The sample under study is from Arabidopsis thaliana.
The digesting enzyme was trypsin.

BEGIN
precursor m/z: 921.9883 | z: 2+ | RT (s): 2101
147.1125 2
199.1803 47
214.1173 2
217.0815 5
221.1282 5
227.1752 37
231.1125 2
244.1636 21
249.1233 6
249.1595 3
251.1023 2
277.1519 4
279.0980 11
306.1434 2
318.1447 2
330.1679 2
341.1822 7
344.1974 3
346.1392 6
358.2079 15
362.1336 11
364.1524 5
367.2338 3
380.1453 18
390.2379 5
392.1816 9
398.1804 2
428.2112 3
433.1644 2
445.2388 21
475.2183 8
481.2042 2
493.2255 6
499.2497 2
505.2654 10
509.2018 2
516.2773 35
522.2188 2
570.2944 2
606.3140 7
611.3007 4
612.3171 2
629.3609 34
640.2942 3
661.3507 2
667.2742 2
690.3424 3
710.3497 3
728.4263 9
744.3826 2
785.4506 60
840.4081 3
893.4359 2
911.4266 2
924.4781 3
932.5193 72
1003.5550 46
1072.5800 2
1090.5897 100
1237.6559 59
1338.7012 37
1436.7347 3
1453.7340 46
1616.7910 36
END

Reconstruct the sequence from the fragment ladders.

Precursor: m/z 921.9883; charge: 2+; neutral mass: 1841.962 Da.

Stepping through the y ions from the C-terminus, beginning from water plus a proton (19.018):
y1 147.1125: +128.0947 = K
y2 244.1636: +97.0511 = P
y3 358.2079: +114.0443 = N
y4 445.2388: +87.0309 = S
y5 516.2773: +71.0385 = A
y6 629.3609: +113.0836 = L/I
y7 728.4263: +99.0654 = V
y8 785.4506: +57.0243 = G
y9 932.5193: +147.0687 = F
y10 1003.5550: +71.0357 = A
y11 1090.5897: +87.0347 = S
y12 1237.6559: +147.0662 = F
y13 1338.7012: +101.0453 = T
y14 1453.7340: +115.0328 = D
y15 1616.7910: +163.0570 = Y
MH+ minus the last y ion: 226.18 = a gap consistent with L/I + L/I

b series | from N-terminus | start H+ (1.007):
b2 227.1752: +226.1679 = a gap consistent with L/I + L/I
b3 390.2379: +163.0627 = Y
b4 505.2654: +115.0275 = D
b5 606.3140: +101.0486 = T
b7 840.4081: +234.0941 = maybe A + Y, or F + S, or H + P; order not shown

Combined: <226.1679>YDTFSAFGVLASNPK. These steps give only the mass of each gap. Any L could be I.

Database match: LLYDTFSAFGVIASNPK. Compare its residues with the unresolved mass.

LL weighs 226.168, for the gap of 226.1679.
Whole peptide: calculated 1841.956 Da, measured 1841.962.

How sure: confident, 99%
Assignments:
mz,ion
147.1125,y1
199.1803,a2
217.0815,internal-DT
221.1282,internal-TF-CO
227.1752,b2
231.1125,internal-TF-H2O
244.1636,y2
249.1233,internal-TF
249.1595,internal-LY-CO
251.1023,internal-YD-CO
277.1519,internal-LY
279.0980,internal-YD
306.1434,internal-FSA
341.1822,y3-NH3
346.1392,internal-DTF-H2O
358.2079,y3
362.1336,internal-YDT-H2O
364.1524,internal-DTF
380.1453,internal-YDT
390.2379,b3
392.1816,internal-LYD
428.2112,y4-NH3
445.2388,y4
493.2255,internal-LYDT
499.2497,y5-NH3
505.2654,b4
516.2773,y5
606.3140,b5
629.3609,y6
728.4263,y7
785.4506,y8
840.4081,b7
893.4359,b8-H2O
932.5193,y9
1003.5550,y10
1072.5800,y11-H2O
1090.5897,y11
1237.6559,y12
1338.7012,y13
1453.7340,y14
1616.7910,y15